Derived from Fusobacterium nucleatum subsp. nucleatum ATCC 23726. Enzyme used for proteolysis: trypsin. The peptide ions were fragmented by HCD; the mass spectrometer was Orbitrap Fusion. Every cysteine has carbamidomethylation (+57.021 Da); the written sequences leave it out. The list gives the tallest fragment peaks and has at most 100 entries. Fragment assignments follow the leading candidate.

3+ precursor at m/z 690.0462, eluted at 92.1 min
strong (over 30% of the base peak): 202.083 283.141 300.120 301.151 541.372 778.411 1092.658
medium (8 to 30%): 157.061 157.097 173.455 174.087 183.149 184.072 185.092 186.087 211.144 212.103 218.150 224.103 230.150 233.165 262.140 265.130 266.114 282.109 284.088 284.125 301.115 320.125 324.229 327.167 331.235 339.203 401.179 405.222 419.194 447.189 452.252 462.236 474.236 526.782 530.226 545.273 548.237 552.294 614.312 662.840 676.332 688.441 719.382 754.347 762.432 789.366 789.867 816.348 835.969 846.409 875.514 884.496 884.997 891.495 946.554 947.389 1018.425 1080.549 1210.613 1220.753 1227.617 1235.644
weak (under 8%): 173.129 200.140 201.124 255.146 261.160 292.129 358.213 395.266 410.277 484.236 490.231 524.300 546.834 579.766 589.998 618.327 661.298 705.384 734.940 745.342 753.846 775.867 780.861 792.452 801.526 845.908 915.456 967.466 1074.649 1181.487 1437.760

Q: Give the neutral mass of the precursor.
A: Using (m/z − 1.00728) × 3, the mass is 2067.117 Da.

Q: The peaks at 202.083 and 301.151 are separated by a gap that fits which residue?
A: It works out to 99.068, which fits valine (V) (residue mass 99.068).

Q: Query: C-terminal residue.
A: Lysine (K).

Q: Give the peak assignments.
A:
218.150: y2 +AK
331.235: y3 +I
541.372: y5 +PL
688.441: y6 +F
801.526: y7 +I
1092.658: y10 +PGH
546.834: y10++
1220.753: y11 +K
734.940: y13++ +FT
792.452: y14++ +D
835.969: y15++ +S
884.496: y16++ +P
589.998: y16+++
202.083: b2 +NS
301.151: b3 +V
200.140: y2-H2O
201.124: y2-NH3
184.072: b2-H2O
283.141: b3-H2O
284.125: b3-NH3
174.087: a2
282.109: internal PSD-H2O
300.120: internal PSD
324.229: internal PLI
358.213: internal IFP
395.266: internal PLIA
447.189: internal PSDF
548.237: internal PSDFT
552.294: internal PGHIF
676.332: internal PSDFTK
884.997: y16++ iso1

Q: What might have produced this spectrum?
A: NSVPSDFTKPGHIFPLIAK 99%
Probable second peptide in the scan: GIDGFIPTQFASK (2+), giving y4 452.252, b5 490.231, y7 778.411, y8 891.495, y11 1210.613